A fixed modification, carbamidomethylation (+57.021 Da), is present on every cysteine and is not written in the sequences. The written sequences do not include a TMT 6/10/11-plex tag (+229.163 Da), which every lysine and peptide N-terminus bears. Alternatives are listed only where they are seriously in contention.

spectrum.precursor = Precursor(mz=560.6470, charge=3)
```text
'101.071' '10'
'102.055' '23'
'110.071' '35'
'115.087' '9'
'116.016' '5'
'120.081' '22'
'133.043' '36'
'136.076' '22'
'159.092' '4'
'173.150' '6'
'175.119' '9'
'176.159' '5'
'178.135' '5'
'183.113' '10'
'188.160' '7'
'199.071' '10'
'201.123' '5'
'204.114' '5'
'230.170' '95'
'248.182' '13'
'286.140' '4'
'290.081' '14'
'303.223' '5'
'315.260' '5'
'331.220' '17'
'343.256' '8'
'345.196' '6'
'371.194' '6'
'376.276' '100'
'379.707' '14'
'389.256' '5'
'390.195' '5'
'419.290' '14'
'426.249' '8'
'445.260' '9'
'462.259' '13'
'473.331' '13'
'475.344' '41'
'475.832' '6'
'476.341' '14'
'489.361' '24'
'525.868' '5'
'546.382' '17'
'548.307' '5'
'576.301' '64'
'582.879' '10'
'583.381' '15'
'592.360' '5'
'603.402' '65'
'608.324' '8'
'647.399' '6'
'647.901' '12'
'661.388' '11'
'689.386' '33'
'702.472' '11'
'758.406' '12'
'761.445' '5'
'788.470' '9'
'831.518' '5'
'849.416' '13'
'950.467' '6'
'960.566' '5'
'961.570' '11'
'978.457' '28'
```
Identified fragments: {"376.276": "y1", "475.344": "y2", "546.382": "y3", "603.402": "y4", "702.472": "y5", "831.518": "y6", "331.220": "b1", "462.259": "b2", "576.301": "b3", "689.386": "b4", "849.416": "b5", "978.457": "b6", "303.223": "a1", "548.307": "a3", "661.388": "a4", "950.467": "a6", "286.140": "internal-EVG", "290.081": "internal-CE", "102.055": "E immonium", "133.043": "C(cam) immonium", "230.170": "tag ion"}
Assignment: TMNICEVGAVK
P(correct): 99%
Precursor mass error: +2.4 ppm
Matched intensity: 59%
Cleavages seen: 10 of 10
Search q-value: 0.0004
Residues whose order the peaks leave open: none

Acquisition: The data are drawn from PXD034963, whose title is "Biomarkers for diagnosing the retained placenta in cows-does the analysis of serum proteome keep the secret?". The sample was sourced from Bos taurus. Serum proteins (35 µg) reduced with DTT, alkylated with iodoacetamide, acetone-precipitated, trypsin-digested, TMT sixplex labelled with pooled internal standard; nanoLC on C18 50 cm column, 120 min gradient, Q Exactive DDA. The sample: material: serum; time: 12-24 h after calving; mixed groups: retained placenta and physiologic puerperium samples plus pooled internal standard. Enzyme used for proteolysis: trypsin. Data were collected on Q Exactive.